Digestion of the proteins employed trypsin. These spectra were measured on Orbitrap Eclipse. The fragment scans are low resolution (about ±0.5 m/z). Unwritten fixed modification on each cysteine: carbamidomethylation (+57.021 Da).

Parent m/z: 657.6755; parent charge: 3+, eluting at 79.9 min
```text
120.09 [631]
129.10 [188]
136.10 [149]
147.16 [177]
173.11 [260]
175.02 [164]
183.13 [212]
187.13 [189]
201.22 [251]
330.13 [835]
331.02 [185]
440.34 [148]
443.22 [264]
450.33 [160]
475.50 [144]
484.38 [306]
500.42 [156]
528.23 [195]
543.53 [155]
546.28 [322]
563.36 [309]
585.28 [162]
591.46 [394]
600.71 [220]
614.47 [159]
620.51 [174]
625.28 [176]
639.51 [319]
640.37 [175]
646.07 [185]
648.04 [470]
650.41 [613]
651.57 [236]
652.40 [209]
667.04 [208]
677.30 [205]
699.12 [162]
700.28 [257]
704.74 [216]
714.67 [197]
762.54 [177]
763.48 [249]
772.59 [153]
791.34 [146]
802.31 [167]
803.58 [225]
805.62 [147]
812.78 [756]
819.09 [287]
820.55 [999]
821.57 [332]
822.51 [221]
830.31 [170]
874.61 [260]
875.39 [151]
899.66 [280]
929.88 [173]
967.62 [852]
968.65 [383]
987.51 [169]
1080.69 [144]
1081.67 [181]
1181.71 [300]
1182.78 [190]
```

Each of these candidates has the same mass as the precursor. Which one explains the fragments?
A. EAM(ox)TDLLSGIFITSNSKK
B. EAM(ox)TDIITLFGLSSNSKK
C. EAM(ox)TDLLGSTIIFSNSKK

Answer: B

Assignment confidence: 0.99
Marked peaks: 820.55 is y8, 967.62 is y9, 330.13 is b3-H2O, 812.78 is y15²⁺, 120.09 is Imm-F, 650.41 is y6, 648.04 is y12²⁺, 591.46 is y11²⁺, 968.65 is y9 13C, 821.57 is y8 13C, 546.28 is b5-H2O, 563.36 is y5, 484.38 is y9²⁺, 1181.71 is y11, 173.11 is a2, 201.22 is b2, 763.48 is y7, 651.57 is y6 13C, 803.58 is y15-H2O²⁺ or y8-NH3, 704.74 is y13²⁺ or b13²⁺, 183.13 is b2-H2O, 677.30 is b6, 1182.78 is y11 13C, 147.16 is y1, 805.62 is b15²⁺, 1080.69 is y10, 475.50 is y9-H2O²⁺